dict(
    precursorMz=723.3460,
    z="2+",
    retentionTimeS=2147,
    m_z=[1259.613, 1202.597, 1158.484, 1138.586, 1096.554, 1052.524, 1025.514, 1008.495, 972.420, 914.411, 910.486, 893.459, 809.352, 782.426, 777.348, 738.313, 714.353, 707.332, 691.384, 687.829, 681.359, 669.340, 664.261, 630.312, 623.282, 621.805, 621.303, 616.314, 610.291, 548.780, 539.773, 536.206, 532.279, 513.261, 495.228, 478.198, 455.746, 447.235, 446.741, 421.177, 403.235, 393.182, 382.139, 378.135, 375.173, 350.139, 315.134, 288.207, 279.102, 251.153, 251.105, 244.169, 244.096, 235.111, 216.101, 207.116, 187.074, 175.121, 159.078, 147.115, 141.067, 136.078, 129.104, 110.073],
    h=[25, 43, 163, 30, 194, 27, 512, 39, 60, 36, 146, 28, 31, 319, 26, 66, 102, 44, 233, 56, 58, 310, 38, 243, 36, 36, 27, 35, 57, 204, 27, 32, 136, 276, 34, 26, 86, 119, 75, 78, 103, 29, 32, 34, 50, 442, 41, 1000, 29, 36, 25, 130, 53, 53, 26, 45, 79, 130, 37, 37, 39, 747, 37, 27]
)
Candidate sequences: {"ADYAN[+0.9840]QLHEDLR": 0.99}
Theoretical neutral mass: 1444.6583 Da
Explained intensity: 84%
Taxon: Leuconostoc gelidum
Precursor neutral mass: 1444.677 Da
Fragment assignments: imm H 110.073, imm Y 136.078, a2 159.078, y1 175.121, b2 187.074, int. YA-CO 207.116, int. N[+0.9840]Q-CO 216.101, int. YA 235.111, int. N[+0.9840]Q 244.096, int. DY-CO 251.105, int. LH 251.153, int. DY 279.102, y2 288.207, int. AN[+0.9840]Q 315.134, b3 350.139, int. HED 382.139, a4 393.182, y3 403.235, b4 421.177, y7-H2O++ 446.741, y7-NH3++ 447.235, y7++ 455.746, int. YAN[+0.9840]Q 478.198, int. LHED 495.228, y8++ 513.261, y4 532.279, b5 536.206, y9-H2O++ 539.773, y9++ 548.780, y10-H2O++ 621.303, y10-NH3++ 621.805, y10++ 630.312, b6 664.261, y5 669.340, y11++ 687.829, b7 777.348, y6 782.426, y7-NH3 893.459, y7 910.486, b8 914.411, y8-NH3 1008.495, y8 1025.514, y9 1096.554, b10 1158.484, y10 1259.613

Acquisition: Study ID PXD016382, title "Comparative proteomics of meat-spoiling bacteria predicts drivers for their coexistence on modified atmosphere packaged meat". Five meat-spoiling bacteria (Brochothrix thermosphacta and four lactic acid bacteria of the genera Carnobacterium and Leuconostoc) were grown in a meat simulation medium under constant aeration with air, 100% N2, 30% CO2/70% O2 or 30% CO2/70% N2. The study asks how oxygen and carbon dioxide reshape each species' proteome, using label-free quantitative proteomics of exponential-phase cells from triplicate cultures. Experimental condition: material: bacterial cells; medium: meat simulation medium; time: exponential growth phase. The peptides result from digestion with trypsin. These are HCD spectra acquired on Q Exactive HF-X.